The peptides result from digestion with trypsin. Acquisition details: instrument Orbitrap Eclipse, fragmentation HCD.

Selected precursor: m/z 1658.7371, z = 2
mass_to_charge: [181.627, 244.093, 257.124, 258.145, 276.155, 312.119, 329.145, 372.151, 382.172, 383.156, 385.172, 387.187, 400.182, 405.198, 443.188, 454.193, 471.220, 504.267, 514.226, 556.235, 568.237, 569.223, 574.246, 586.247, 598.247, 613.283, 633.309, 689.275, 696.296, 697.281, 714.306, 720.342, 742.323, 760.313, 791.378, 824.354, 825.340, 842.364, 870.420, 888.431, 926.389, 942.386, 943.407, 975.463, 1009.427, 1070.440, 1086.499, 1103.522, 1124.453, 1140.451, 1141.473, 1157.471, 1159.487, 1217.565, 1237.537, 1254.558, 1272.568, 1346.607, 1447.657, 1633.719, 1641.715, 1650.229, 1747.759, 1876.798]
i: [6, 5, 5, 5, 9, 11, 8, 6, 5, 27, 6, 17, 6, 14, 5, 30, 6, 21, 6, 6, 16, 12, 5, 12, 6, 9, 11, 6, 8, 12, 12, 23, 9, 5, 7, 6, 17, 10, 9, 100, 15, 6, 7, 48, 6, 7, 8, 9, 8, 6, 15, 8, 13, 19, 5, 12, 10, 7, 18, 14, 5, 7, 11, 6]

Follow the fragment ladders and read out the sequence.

For precursor m/z 1658.7371 and charge 2+: neutral mass 3315.460 Da.

y series read C-terminus first; origin at water plus a proton (19.018):
y2 276.155: +257.137 = possibly E + K, or R + T (order not shown)
y3 405.198: +129.043 = E
y4 504.267: +99.069 = V
y5 633.309: +129.042 = E
y6 720.342: +87.033 = S
y7 791.378: +71.036 = A
y8 888.431: +97.053 = P
y9 975.463: +87.032 = S
y10 1103.522: +128.059 = Q
y11 1217.565: +114.043 = N
y12 1346.607: +129.042 = E
y13 1447.657: +101.050 = T
y ion 1633.719: +186.062 = possibly W, or A + D, or E + G (order not shown)
y ion 1747.759: +114.040 = N
y ion 1876.798: +129.039 = E
What remains between the final y ion and the whole peptide (MH+)? 1439.67 = an unassigned stretch

From a start of one proton (1.007), the b ions read from the N-terminal end:
b ion 329.145: +328.138 = an unassigned stretch
b ion 400.182: +71.037 = A
b ion 471.220: +71.038 = A
b ion 586.247: +115.027 = D
b ion 714.306: +128.059 = Q
b ion 842.364: +128.058 = Q
b ion 943.407: +101.043 = T
b ion 1159.487: +216.080 = possibly D + T, or E + S (order not shown)
b ion 1272.568: +113.081 = L/I

The complement of y 1876.798 lies 168.11 from b 1272.568: possibly A + P (order not shown)

That gives {328.138}AADQQT{216.080}L{168.11}EN{186.062}TENQSPASEVE{257.137}; these steps do not settle the rest. Read L as L or I.

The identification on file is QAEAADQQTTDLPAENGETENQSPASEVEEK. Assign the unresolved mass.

328.138: QAE, 328.138 by calculation
216.080: TD, 216.075 by calculation
168.11: PA, 168.090 by calculation
186.062: GE, 186.064 by calculation
257.137: EK, 257.138 by calculation
Peptide mass: 3315.450 Da (calculated).

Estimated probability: 0.99
Peak assignments: 244.093 (internal DQ), 257.124 (internal QQ), 258.145 (y(2)-H2O), 276.155 (y(2)), 312.119 (b(3)-NH3), 329.145 (b(3)), 372.151 (internal DQQ), 382.172 (b(4)-H2O), 383.156 (b(4)-NH3), 385.172 (internal PASE), 387.187 (y(3)-H2O), 400.182 (b(4)), 405.198 (y(3)), 443.188 (internal ADQQ), 454.193 (b(5)-NH3), 471.220 (b(5)), 504.267 (y(4)), 568.237 (b(6)-H2O), 569.223 (b(6)-NH3), 586.247 (b(6)), 598.247 (internal PAENGE), 613.283 (internal PASEVE), 633.309 (y(5)), 696.296 (b(7)-H2O), 697.281 (b(7)-NH3), 714.306 (b(7)), 720.342 (y(6)), 791.378 (y(7)), 824.354 (b(8)-H2O), 825.340 (b(8)-NH3), 842.364 (b(8)), 870.420 (y(8)-H2O), 888.431 (y(8)), 926.389 (b(9)-NH3), 943.407 (b(9)), 975.463 (y(9)), 1086.499 (y(10)-NH3), 1103.522 (y(10)), 1141.473 (b(11)-H2O), 1159.487 (b(11)), 1217.565 (y(11)), 1254.558 (b(12)-H2O), 1272.568 (b(12)), 1346.607 (y(12)), 1447.657 (y(13)), 1633.719 (y(15)), 1650.229 (p-NH3++), 1747.759 (y(16)), 1876.798 (y(17))